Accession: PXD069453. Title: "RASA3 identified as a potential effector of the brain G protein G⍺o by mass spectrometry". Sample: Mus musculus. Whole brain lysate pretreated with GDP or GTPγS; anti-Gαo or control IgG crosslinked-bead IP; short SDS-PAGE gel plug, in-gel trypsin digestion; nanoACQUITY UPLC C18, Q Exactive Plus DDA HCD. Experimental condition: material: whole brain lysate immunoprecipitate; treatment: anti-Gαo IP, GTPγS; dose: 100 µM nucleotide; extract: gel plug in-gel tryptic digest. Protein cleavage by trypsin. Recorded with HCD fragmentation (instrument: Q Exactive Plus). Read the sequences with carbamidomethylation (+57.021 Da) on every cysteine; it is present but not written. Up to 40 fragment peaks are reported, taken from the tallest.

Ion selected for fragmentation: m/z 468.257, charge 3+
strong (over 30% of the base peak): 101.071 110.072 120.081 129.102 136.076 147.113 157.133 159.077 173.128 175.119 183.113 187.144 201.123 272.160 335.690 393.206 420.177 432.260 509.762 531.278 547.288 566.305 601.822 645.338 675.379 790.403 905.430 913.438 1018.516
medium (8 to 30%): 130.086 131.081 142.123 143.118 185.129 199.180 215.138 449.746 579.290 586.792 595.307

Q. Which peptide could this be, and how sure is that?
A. ISALLDDKDKER (very high)

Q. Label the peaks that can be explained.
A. 131.081 (internal SA-CO); 157.133 (internal AL-CO); 159.077 (internal SA); 173.128 (a2); 175.119 (y1); 183.113 (b2-H2O); 185.129 (internal AL); 201.123 (b2); 272.160 (b3); 432.260 (y3); 509.762 (y8(2+)); 547.288 (y4); 566.305 (y9(2+)); 601.822 (y10(2+)); 645.338 (y11(2+)); 675.379 (y5); 790.403 (y6); 905.430 (y7); 1018.516 (y8)

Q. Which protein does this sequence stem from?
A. Protein phosphatase 1 regulatory subunit 12B (Ppp1r12b, Q8BG95), residues 476 to 487.

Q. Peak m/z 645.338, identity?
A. The peak at m/z 645.338 is the ion y11(2+), which here means the last 11 residues (SALLDDKDKER), charge 2+.